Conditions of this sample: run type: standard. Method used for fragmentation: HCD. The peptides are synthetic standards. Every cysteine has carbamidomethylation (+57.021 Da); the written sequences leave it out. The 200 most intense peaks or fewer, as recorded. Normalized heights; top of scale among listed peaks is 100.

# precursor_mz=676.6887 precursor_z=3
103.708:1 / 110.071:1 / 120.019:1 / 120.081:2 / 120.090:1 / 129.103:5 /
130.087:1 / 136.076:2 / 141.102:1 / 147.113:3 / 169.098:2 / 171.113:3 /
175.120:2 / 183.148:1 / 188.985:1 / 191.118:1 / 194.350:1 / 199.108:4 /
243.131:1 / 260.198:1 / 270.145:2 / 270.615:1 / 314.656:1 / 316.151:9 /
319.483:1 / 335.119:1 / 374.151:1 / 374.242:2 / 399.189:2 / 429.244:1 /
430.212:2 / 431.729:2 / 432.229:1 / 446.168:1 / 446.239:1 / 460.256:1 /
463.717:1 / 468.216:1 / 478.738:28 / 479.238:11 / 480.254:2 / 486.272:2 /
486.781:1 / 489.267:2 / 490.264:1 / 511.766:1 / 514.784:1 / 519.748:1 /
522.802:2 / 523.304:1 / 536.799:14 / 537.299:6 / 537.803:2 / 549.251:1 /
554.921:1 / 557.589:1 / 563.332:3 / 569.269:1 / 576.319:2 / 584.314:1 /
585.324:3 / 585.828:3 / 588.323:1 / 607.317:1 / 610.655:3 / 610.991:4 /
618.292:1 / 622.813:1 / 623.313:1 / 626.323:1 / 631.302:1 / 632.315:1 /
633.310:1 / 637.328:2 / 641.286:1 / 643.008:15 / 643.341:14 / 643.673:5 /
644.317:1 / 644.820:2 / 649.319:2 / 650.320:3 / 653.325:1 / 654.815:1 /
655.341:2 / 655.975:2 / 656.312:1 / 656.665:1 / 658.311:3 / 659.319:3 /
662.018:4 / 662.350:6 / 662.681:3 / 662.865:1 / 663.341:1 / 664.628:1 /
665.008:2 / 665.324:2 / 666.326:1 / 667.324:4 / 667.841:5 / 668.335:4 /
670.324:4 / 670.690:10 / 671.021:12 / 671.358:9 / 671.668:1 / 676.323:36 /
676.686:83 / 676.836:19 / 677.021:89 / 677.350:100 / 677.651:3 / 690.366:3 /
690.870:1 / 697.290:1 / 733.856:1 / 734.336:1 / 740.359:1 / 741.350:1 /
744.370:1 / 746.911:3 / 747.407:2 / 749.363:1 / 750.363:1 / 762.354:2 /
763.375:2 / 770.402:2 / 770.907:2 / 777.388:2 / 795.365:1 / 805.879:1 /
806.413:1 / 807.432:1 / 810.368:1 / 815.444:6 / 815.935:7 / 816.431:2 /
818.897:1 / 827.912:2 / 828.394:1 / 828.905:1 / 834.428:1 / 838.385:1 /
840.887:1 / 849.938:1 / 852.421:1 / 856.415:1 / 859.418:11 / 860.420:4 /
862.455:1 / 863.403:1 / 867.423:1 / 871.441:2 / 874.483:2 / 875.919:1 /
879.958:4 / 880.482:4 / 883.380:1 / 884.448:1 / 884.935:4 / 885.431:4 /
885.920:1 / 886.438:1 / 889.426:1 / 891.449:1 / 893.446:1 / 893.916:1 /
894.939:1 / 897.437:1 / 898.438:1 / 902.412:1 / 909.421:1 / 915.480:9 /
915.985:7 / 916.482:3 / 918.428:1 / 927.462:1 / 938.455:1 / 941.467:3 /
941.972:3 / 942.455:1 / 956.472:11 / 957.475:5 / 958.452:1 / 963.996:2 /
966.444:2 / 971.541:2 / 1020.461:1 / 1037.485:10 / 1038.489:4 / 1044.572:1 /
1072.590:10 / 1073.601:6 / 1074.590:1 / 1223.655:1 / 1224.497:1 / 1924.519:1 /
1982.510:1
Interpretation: TPAEHLRGPLPPSADDNLK
How sure: secure, 99%
PTMs: none | Chemical formula: C88H142N26O29 | Calculated monoisotopic mass: 2027.0436 Da | Intensity explained: 68% | Bond coverage: 15 of 18
Annotated peaks: 110.07 H immonium; 129.10 y1-H2O; 130.09 y1-NH3; 141.10 internal PA-CO; 147.11 y1; 169.10 internal PA; 171.11 a2; 199.11 b2; 260.20 y2; 270.15 b3; 374.24 y3; 399.19 b4; 430.21 y8^2+; 431.73 b8^2+; 432.23 b8^2+ isotope; 478.74 y9^2+; 479.24 y9^2+ isotope; 480.25 b9^2+; 489.27 y4; 536.80 b10^2+; 537.30 b10^2+ isotope; 537.80 b10^2+ 2nd isotope; 576.32 b11-H2O^2+; 585.32 b11^2+; 585.83 b11^2+ isotope; 610.66 y17^3+; 610.99 y17^3+ isotope; 643.01 y18^3+; 643.34 y18^3+ isotope; 643.67 y18^3+ 2nd isotope; 658.31 y6-NH3; 670.69 prec-H2O^3+; 671.02 prec-H2O^3+ isotope; 671.36 prec-H2O^3+ 2nd isotope; 676.69 prec^3+; 677.02 prec^3+ isotope; 677.35 prec^3+ 2nd isotope; 690.37 y13^2+; 690.87 y13^2+ isotope; 746.91 y14^2+; 747.41 y14^2+ isotope; 762.35 y7; 770.40 b15^2+; 770.91 b15^2+ isotope; 815.44 y15^2+; 818.90 b16-H2O^2+; 827.91 b16^2+; 859.42 y8; 860.42 y8 isotope; 862.46 b8; 871.44 y16-NH3^2+; 875.92 b17-H2O^2+; 879.96 y16^2+; 884.94 b17^2+; 885.43 b17^2+ isotope; 915.48 y17^2+; 915.99 y17^2+ isotope; 916.48 y17^2+ 2nd isotope; 938.46 y9-H2O; 941.47 b18^2+; 941.97 b18^2+ isotope; 956.47 y9; 957.48 y9 isotope; 964.00 y18^2+; 1072.59 b10; 1073.60 b10 isotope